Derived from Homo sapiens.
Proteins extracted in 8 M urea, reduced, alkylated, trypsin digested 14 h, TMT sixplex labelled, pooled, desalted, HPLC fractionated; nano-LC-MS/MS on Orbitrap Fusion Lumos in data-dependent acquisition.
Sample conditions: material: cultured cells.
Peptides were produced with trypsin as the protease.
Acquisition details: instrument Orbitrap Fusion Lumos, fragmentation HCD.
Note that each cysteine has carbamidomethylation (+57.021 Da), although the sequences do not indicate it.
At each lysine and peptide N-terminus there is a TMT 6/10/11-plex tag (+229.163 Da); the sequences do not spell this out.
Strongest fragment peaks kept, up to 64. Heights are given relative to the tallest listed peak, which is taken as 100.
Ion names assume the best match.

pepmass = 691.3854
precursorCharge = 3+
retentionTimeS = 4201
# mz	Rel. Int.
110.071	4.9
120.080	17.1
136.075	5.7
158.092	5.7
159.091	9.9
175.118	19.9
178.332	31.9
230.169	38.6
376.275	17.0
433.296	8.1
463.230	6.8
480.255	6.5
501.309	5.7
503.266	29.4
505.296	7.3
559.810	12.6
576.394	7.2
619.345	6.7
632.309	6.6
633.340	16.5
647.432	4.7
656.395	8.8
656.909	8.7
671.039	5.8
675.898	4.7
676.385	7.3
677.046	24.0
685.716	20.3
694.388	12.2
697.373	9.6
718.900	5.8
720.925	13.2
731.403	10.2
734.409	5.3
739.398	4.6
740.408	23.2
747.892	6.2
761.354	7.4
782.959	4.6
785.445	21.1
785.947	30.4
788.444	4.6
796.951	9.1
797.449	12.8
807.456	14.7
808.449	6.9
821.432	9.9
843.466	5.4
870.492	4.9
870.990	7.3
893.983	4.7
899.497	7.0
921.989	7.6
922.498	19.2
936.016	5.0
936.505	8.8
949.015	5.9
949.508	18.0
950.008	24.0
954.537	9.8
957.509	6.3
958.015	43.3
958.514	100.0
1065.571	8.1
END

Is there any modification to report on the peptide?
None.

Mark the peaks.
[(120.080, "Imm-F"), (158.092, "y(1)-NH3"), (175.118, "y(1)"), (230.169, "intact tag"), (463.230, "y(4)-NH3"), (480.255, "y(4)"), (503.266, "b(3)"), (559.810, "b(6)^2"), (632.309, "b(4)"), (633.340, "b(7)^2"), (656.395, "y(9)^2"), (676.385, "y(6)-H2O"), (685.716, "prec-NH3^3"), (694.388, "y(6)"), (720.925, "y(10)^2"), (731.403, "b(9)-H2O^2"), (740.408, "b(9)^2"), (761.354, "b(5)"), (785.445, "y(11)^2"), (785.947, "y(11)^2 M+1"), (788.444, "b(10)-NH3^2"), (796.951, "b(10)^2"), (797.449, "b(10)^2 M+1"), (870.492, "b(11)^2"), (870.990, "b(11)^2 M+1"), (949.508, "b(13)^2"), (950.008, "b(13)^2 M+1"), (954.537, "y(8)")]

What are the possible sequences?
GTDEEKFITIFGTR
Estimated confidence: 99%
Runners-up: nothing close

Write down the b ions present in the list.
b3, b4, b5, b6, b7, b9, b10, b11 and b13.